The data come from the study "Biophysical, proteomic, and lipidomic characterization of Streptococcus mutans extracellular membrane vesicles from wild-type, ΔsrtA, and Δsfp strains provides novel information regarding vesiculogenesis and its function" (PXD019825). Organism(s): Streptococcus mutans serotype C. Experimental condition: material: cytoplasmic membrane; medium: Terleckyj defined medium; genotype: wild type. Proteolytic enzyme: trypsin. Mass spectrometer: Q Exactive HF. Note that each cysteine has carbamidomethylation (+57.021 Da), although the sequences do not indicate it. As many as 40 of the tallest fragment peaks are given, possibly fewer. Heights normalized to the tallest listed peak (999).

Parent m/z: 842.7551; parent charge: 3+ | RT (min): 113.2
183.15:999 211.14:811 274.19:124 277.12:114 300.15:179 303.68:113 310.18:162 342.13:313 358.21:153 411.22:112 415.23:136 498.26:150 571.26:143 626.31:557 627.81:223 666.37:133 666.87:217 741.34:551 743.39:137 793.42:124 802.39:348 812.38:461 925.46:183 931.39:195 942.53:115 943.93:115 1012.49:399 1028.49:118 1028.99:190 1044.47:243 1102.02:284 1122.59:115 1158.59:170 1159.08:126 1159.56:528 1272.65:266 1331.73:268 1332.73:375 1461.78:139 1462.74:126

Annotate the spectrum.
- y2 +YK, 310.18
- y3 +T, 411.22
- y4 +S, 498.26
- y6 +GA, 626.31
- y7 +N[Deamidated], 741.34
- y8 +A, 812.38
- y9 +L, 925.46
- y10 +S, 1012.49
- y11 +F, 1159.56
- y12 +L, 1272.65
- y19^2, 1028.49
- y20^2 +F, 1102.02
- b2 +IP, 211.14
- b11^2, 627.81
- a2, 183.15
- int(LAN[Deamidated]), 300.15
- int(PIF), 358.21
- int(PIFG), 415.23
- y19^2 13C, 1028.99

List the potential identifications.
IPIFGICMGHQLFSLAN[Deamidated]GASTYK, probability 0.99

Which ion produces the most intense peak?
m/z: 183.15 | Ion: a2 | Description: the first 2 residues (IP), charge 1+, minus CO